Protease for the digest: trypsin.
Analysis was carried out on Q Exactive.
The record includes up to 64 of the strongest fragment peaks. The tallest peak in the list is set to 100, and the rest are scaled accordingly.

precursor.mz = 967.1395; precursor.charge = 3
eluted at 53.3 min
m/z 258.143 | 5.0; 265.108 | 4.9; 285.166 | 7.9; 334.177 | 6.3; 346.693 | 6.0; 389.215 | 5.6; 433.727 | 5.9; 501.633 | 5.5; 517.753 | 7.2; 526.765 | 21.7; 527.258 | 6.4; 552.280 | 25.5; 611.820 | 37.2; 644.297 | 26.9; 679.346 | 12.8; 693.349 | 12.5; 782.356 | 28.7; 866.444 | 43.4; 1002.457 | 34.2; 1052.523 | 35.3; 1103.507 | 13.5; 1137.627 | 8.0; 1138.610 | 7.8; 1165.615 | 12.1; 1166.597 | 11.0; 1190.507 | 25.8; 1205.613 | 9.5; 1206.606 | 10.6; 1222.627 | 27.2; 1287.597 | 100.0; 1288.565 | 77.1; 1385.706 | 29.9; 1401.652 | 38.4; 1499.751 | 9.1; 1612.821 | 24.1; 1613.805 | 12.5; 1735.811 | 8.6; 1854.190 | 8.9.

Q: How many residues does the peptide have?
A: Length: 25 residues.

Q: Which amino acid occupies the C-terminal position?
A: Lysine [K].

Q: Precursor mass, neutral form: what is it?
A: A neutral mass of 2898.397 Da follows from (m/z − 1.00728) × 3.

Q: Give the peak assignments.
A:
389.215  y3+ +NQK
552.280  y4+ +Y
782.356  y6+ +TE
1002.457  y8+ +GY
1103.507  y9+ +T
1287.597  y11+ +PS
644.297  y11++
1401.652  y12+ +N
285.166  b2+ +QR
866.444  b8+
433.727  b8++
1052.523  b9+ +W
526.765  b9++
1165.615  b10+ +I
1222.627  b11+ +G
611.820  b11++
1385.706  b12+ +Y
693.349  b12++
1612.821  b14+ +IN
258.143  y2-NH3+
517.753  b9-H2O++
1205.613  b11-NH3+
334.177  internal IGY
1206.606  b11-NH3+ M+1

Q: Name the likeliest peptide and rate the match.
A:
* QRPGQGLEWIGYINPSTGYTEYNQK (confidence 0.99)

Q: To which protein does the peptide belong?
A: IgM heavy chain VDJ region (X5J4F6), residues 31 to 55 (shared; other genes: 6).

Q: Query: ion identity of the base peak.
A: The peak at m/z 1287.597 is the ion y11+, which here means the last 11 residues (PSTGYTEYNQK), charge 1+.

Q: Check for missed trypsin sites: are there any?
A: Zero.

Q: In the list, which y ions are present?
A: y3, y4, y6, y8, y9, y11 and y12.